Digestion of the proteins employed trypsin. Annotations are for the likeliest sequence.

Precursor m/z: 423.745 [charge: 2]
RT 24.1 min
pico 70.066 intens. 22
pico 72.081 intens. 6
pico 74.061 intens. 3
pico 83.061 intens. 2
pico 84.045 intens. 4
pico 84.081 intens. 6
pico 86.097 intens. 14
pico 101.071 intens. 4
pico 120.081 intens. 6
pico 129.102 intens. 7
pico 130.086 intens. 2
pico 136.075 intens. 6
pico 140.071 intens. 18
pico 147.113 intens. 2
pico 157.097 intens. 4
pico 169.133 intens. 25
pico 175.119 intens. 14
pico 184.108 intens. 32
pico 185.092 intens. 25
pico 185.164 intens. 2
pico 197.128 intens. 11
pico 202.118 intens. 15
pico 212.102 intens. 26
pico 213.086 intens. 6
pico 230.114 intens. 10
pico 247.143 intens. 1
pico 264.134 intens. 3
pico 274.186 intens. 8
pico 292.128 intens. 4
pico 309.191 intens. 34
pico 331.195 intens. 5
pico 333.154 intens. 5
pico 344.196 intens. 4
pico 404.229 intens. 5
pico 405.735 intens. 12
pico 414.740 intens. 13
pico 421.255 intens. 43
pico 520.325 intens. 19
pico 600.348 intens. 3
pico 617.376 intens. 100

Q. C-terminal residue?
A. Arginine [R].

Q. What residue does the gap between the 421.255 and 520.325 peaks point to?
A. It works out to 99.070, which fits valine (V) (residue mass 99.068).

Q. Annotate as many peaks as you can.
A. 175.119: y1; 274.186: y2; 421.255: y3; 520.325: y4; 617.376: y5; 309.191: y5++; 230.114: b2; 404.229: y3-NH3; 600.348: y5-NH3; 212.102: b2-H2O; 213.086: b2-NH3; 101.071: a1; 202.118: a2; 414.740: precursor-H2O++; 169.133: int PV-CO; 197.128: int PV; 247.143: int VF; 344.196: int PVF; 70.066: immonium P; 72.081: immonium V; 74.061: immonium T; 84.045: immonium Q-NH3; 120.081: immonium F

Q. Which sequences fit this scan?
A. QTPVFVR
Confidence: 99%

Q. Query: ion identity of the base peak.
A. Peak m/z 617.376 -> y5: the last 5 residues (PVFVR), charge 1+.

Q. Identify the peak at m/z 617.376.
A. What appears at m/z 617.376 is y5, namely the last 5 residues (PVFVR), charge 1+.